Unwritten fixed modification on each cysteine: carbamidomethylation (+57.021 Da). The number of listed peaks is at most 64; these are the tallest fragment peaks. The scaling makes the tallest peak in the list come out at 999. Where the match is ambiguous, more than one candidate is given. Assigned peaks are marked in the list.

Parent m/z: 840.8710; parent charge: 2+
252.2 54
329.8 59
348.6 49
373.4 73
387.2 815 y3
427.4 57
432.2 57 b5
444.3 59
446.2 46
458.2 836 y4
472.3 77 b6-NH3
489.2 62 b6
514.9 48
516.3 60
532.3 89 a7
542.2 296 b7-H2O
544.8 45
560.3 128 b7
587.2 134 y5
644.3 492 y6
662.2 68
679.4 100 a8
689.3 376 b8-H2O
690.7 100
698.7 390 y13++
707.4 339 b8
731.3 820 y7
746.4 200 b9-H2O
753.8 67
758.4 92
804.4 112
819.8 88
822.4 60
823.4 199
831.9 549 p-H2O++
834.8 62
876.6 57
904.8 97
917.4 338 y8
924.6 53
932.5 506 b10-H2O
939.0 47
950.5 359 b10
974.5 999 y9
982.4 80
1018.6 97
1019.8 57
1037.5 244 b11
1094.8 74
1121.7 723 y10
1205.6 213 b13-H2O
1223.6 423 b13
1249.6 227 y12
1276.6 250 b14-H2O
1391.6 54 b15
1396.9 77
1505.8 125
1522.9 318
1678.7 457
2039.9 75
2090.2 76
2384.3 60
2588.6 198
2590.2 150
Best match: VGGAFGAFGWSGEAPDR [99%]
Molecular formula: C76H105N21O23
Error: -24.8 ppm
Intensity explained: 74%
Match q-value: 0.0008
Protein match: Flavodoxin domain-containing protein (dnm_085590, A0A975BVG1)
Protein positions: 84-100
Organism: Desulfonema magnum
Neutral mass: 1679.727 Da

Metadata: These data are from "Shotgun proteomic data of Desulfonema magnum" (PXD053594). The analysed material came from Desulfonema magnum str. Montpellier. Sample details: material: cells; medium: benzoate; extract: whole-cell lysate, in-solution tryptic digest (shotgun). Proteins were digested with trypsin. Tandem mass spectra were obtained on Bruker Daltonics amaZon series. Fragment tolerance: 0.5 m/z.